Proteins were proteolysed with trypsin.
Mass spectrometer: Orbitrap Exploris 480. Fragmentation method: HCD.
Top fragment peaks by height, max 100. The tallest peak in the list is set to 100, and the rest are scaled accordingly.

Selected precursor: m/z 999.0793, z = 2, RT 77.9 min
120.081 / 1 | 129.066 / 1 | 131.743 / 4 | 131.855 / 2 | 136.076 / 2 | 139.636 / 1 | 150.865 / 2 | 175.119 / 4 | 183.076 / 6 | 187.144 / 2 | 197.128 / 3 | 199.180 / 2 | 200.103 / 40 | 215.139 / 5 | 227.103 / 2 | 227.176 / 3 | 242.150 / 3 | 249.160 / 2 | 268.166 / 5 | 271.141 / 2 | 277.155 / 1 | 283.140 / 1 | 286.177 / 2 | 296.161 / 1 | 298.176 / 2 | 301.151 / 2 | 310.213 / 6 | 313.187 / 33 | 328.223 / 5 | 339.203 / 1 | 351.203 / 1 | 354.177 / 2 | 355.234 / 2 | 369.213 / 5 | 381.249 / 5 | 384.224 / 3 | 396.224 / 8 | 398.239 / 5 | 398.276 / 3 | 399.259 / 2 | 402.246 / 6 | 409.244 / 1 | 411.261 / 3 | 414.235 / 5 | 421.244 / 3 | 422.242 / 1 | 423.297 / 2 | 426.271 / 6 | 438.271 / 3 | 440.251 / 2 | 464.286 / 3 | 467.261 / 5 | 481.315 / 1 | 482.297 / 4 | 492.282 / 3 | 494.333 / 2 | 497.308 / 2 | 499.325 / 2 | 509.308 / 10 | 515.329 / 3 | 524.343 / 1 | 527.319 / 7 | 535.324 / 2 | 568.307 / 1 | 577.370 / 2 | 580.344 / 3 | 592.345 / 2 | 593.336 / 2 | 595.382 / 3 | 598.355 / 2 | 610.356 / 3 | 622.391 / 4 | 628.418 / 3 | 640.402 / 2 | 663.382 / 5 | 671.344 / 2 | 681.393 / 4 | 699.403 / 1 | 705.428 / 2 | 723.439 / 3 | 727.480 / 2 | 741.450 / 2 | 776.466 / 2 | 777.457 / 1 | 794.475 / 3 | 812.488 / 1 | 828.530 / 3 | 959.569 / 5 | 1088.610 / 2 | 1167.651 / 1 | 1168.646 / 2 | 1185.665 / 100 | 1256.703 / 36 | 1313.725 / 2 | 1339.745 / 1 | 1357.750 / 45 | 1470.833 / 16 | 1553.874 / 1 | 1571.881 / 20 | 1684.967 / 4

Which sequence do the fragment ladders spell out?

Precursor m/z 999.0793 at 2+ works out to 1996.144 Da neutral mass.

The y series is read from the C-terminus and starts from water plus a proton (19.018):
y1 175.119: +156.101 = R
y(n) 402.246: +227.127 = a gap that fits A + R, or L/I + N, or Q + V (order open)
y(n) 515.329: +113.083 = L/I
y(n) 628.418: +113.089 = L/I
y(n) 727.480: +99.062 = V
y(n) 828.530: +101.050 = T
y(n) 959.569: +131.039 = M
y(n) 1088.610: +129.041 = E
y(n) 1185.665: +97.055 = P
y(n) 1256.703: +71.038 = A
y(n) 1357.750: +101.047 = T
y(n) 1470.833: +113.083 = L/I
y(n) 1571.881: +101.048 = T
y(n) 1684.967: +113.086 = L/I
Delta mass, final y ion to intact peptide (MH+): 312.18 = a mass that would fit R + R

Reading the b ions from the N-terminus, with a proton (1.007) as the start:
b2 200.103: +199.096 = a gap that fits A + Q (order open)
b3 313.187: +113.084 = L/I
b4 426.271: +113.084 = L/I
b5 527.319: +101.048 = T
b6 640.402: +113.083 = L/I
b7 741.450: +101.048 = T
b8 812.488: +71.038 = A

These singly charged ions give only part of the sequence: (199.096 Da)LLTLTAPEMTVLL(227.127 Da)R. Each L may be isoleucine.

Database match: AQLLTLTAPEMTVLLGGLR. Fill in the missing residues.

Gap 199.096 -> AQ (199.096)
Gap 227.127 -> GGL (227.127)
Whole peptide: calculated 1996.139 Da, measured 1996.144.

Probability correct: 99%
Peaks accounted for: y11 = 1185.67; y13 = 1357.75; b2 = 200.10; y12 = 1256.70; b3 = 313.19; y15 = 1571.88; y14 = 1470.83; b5-H2O = 509.31; b5 = 527.32; int. LLT-H2O = 310.21; b2-NH3 = 183.08; b4 = 426.27; y4 = 402.25; y9 = 959.57; int. LLT = 328.22; int. LTA-H2O = 268.17; int. LT = 215.14; y16 = 1684.97; b6-H2O = 622.39; y1 = 175.12; y8 = 828.53; y5 = 515.33; int. LL = 227.18; b8-H2O = 794.48; y6 = 628.42; b7-H2O = 723.44; int. LT-H2O = 197.13; int. QL = 242.15; a4 = 398.28; b6 = 640.40; y11-NH3 = 1168.65; int. QLL = 355.23; int. LL-CO = 199.18; y10 = 1088.61; y11(2+) = 593.34; y7 = 727.48; int. LT-CO = 187.14; a5 = 499.33; int. PE = 227.10; int. PEMTVL = 671.34; int. LTA = 286.18; b7 = 741.45; b8 = 812.49; y11-H2O = 1167.65; y13-H2O = 1339.75; y15-H2O = 1553.87; b3-NH3 = 296.16; b4-NH3 = 409.24